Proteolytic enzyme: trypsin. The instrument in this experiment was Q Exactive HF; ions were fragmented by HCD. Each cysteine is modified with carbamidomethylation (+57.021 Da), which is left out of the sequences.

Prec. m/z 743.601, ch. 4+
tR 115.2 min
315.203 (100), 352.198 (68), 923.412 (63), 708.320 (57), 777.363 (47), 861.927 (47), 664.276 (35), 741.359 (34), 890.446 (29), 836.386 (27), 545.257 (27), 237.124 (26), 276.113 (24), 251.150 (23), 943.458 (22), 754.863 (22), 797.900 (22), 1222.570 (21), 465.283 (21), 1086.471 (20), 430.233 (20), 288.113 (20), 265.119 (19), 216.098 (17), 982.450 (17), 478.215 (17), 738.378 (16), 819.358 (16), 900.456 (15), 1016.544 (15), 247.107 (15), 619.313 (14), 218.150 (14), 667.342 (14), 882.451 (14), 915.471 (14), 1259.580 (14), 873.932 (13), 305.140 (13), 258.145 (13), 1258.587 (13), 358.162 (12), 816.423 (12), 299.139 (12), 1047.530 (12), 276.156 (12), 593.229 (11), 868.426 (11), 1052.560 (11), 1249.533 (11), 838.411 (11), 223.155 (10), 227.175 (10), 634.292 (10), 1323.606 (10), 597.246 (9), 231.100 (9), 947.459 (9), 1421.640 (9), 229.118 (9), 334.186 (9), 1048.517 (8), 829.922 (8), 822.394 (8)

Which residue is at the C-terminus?
Lysine, symbol K.

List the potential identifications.
TIHLSDAEDVRPM(ox)LQYYSQYDDPAK
Match probability: 99%

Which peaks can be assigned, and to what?
int(SQ) = 216.098 | y2+ = 218.150 | int(IH-CO) = 223.155 | int(IH) = 251.150 | y3+ = 315.203 | b3-H2O+ = 334.186 | b3+ = 352.198 | y4+ = 430.233 | b4+ = 465.283 | y5+ = 545.257 | b11++ = 619.313 | b6+ = 667.342 | y6+ = 708.320 | b7+ = 738.378 | b13++ = 741.359 | b14++ = 797.900 | y13++ = 819.358 | y7+ = 836.386 | b15++ = 861.927 | y8+ = 923.412 | b16++ = 943.458 | b9+ = 982.450 | y9+ = 1086.471 | y10+ = 1249.533

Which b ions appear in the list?
b3, b4, b6, b7, b9, b11, b13, b14, b15 and b16.

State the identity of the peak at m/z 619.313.
The peak at m/z 619.313 belongs to b11++, i.e. the first 11 residues (TIHLSDAEDVR), charge 2+.